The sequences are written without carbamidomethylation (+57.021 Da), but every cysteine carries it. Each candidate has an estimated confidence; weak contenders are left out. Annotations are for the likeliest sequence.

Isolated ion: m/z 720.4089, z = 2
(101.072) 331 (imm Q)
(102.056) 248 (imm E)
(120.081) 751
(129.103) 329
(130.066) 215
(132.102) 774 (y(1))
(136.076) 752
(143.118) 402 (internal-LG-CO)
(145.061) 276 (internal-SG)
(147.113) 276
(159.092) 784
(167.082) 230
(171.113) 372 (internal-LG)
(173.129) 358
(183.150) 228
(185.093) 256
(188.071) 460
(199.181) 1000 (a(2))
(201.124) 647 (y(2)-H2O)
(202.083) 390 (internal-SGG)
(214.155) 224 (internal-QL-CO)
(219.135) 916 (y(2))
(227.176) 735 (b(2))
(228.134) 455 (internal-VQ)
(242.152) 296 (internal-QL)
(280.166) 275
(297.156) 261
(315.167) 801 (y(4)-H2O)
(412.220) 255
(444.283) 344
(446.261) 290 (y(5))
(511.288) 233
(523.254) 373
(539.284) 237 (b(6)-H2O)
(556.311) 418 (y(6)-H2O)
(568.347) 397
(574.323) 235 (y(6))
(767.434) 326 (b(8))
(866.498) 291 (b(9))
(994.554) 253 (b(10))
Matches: {"LLESGGPLVQLGGSL": 0.90}
Mods: none
Chemical formula: C64H110N16O21
Precursor mass error: +0.1 ppm
Explained intensity: 59%
Precursor neutral mass: 1438.803 Da
Specificity: one end was not made by the enzyme

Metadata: Proteins were proteolysed with trypsin. Acquired on Q Exactive HF with HCD.